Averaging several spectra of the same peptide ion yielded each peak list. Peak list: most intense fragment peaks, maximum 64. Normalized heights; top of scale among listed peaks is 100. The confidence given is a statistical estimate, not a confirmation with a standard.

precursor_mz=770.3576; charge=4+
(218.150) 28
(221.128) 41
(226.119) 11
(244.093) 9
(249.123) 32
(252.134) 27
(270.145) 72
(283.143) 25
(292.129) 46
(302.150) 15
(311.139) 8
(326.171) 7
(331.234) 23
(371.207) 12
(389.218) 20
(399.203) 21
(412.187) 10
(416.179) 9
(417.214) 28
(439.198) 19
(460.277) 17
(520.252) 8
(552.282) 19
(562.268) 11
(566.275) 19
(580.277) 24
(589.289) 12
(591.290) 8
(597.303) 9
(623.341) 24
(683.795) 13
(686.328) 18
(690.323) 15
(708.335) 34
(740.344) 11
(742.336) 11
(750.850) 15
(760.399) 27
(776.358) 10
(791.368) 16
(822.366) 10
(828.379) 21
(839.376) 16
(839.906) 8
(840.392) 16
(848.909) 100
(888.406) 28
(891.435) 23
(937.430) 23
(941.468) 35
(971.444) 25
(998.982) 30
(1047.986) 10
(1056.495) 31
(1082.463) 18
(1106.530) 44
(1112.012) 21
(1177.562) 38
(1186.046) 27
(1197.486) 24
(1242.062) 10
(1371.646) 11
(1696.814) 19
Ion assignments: 218.150 (y2); 221.128 (internal TF-CO); 244.093 (internal QD); 249.123 (internal TF); 252.134 (b3-H2O); 270.145 (b3); 283.143 (internal FY-CO); 292.129 (internal YQ); 311.139 (internal FY); 326.171 (internal PVE); 331.234 (y3); 389.218 (a4); 399.203 (b4-H2O); 412.187 (internal TFY); 416.179 (internal DN[Deamidated]GK); 417.214 (b4); 439.198 (internal FYQ); 460.277 (y4); 520.252 (internal PVEGH); 552.282 (a5); 562.268 (b5-H2O); 566.275 (y15 3+); 580.277 (b5); 589.289 (y10 2+); 591.290 (internal PVEGHA); 623.341 (y5); 686.328 (y12 2+); 690.323 (b6-H2O); 708.335 (b6); 742.336 (y13-NH3 2+); 750.850 (y13 2+); 760.399 (y6); 839.376 (b7); 839.906 (y15-H2O 2+); 840.392 (y15-NH3 2+); 848.909 (y15 2+); 891.435 (y7); 941.468 (y17 2+); 998.982 (y18 2+); 1047.986 (y19-NH3 2+); 1056.495 (y19 2+); 1082.463 (b9); 1106.530 (y9); 1112.012 (y20-NH3 2+); 1177.562 (y10); 1186.046 (y21 2+); 1197.486 (b10); 1371.646 (y12); 1696.814 (y15)
Proposed peptides:
* PATFYQMQDN[Deamidated]GKPVEGHASQMHYELAK 0.99
Modified residues: deamidation on N10 | Calculated mass: 3077.4011 Da | Intensity explained: 84% | Bond coverage: 19 of 26 | From protein: Lipopolysaccharide export system protein LptA (lptA, P0ADV1) | Position in protein: 92-118 | Residues whose order the peaks leave open: P1-T3, G11-K12, P13-V14, G16-H17, S19-Q20, A26-K27

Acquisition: Taxonomy: Escherichia coli. Peptide fragmentation: HCD.